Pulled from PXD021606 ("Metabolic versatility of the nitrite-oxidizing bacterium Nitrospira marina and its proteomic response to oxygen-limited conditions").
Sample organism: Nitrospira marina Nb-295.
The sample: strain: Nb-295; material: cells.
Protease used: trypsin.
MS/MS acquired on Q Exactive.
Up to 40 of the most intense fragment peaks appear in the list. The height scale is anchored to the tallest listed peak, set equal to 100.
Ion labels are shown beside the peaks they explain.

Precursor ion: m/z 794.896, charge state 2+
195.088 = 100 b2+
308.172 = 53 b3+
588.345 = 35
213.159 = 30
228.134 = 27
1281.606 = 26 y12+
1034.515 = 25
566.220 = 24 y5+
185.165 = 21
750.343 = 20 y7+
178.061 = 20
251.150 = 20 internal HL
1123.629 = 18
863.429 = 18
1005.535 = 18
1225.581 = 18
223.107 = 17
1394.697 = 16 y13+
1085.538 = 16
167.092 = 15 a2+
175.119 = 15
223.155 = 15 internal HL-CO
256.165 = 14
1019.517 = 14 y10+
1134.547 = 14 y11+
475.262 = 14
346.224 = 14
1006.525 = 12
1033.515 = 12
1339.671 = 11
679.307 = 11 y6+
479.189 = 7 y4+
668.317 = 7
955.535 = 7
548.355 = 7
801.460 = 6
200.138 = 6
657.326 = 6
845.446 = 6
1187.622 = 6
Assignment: GHLFDAVVALSGC(cam)DK
Match confidence: confident, 99%
Not ruled out: none in contention
Modified residues: carbamidomethylation on C13; Chemical formula: C69H109N19O22S; Calculated monoisotopic mass: 1587.7715 Da; Share of listed intensity explained: 45%; Bond coverage: 8 of 14; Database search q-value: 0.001; Precursor neutral mass: 1587.777 Da; Order not fixed by the main ion series: G1-H2, A6-V8, G12-K15